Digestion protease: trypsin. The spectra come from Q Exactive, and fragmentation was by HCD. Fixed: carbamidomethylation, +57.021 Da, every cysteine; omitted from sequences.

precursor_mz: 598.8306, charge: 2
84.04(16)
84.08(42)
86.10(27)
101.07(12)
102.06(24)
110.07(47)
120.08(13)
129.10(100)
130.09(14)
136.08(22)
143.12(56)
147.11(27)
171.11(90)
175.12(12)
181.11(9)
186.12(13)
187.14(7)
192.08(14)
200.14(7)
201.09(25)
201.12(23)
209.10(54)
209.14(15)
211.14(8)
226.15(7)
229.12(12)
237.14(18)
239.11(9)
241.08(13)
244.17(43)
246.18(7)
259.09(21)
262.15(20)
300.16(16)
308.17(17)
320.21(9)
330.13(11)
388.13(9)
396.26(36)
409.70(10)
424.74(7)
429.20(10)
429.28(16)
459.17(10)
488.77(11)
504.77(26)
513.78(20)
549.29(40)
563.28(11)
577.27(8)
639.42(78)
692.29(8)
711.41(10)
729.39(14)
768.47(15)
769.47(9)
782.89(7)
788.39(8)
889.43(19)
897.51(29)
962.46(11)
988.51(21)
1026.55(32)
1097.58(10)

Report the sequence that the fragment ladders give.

With a charge of 2+, the precursor at m/z 598.8306 amounts to 1195.647 Da as a neutral molecule.

Stepping through the y ions from the C-terminus, beginning from water plus a proton (19.018):
y1 147.11: +128.09 = K
y2 244.17: +97.06 = P
y4 429.28: +185.11 = possibly G + K
y6 639.42: +210.14 = possibly L/I + P
y8 897.51: +258.09 = a gap consistent with E + E
y9 1026.55: +129.04 = E
y10 1097.58: +71.03 = A
The whole peptide (MH+) lies 99.07 above the last y ion, matching V

From a start of one proton (1.007), the b ions read from the N-terminal end:
b2 171.11: +170.10 = possibly A + V, or G + L/I
b3 300.16: +129.05 = E
b4 429.20: +129.04 = E

From b 429.20, y 639.42 and the neutral mass: 129.04 = E

Partial sequence: VAEEE[210.14 Da][185.11 Da]PK.

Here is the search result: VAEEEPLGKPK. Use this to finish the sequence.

Gap 210.14 -> PL (210.137)
Gap 185.11 -> GK (185.116)
Calculated mass 1195.645 Da; observed 1195.647 Da.

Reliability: high, 99%
Fragment assignments:
84.04 → imm. E-H2O
84.08 → imm. K-NH3
86.10 → imm. L/I
102.06 → imm. E
129.10 → y1-H2O
130.09 → y1-NH3
143.12 → a2
147.11 → y1
171.11 → b2
186.12 → internal-GK
201.09 → internal-AE
211.14 → internal-PL
226.15 → y2-H2O
241.08 → internal-EE-H2O
244.17 → y2
259.09 → internal-EE
300.16 → b3
320.21 → y6^2
330.13 → internal-AEE
388.13 → internal-EEE
396.26 → internal-PLGK
429.20 → b4
429.28 → y4
459.17 → internal-AEEE
504.77 → y9-H2O^2
513.78 → y9^2
549.29 → y10^2
639.42 → y6
897.51 → y8
1026.55 → y9
1097.58 → y10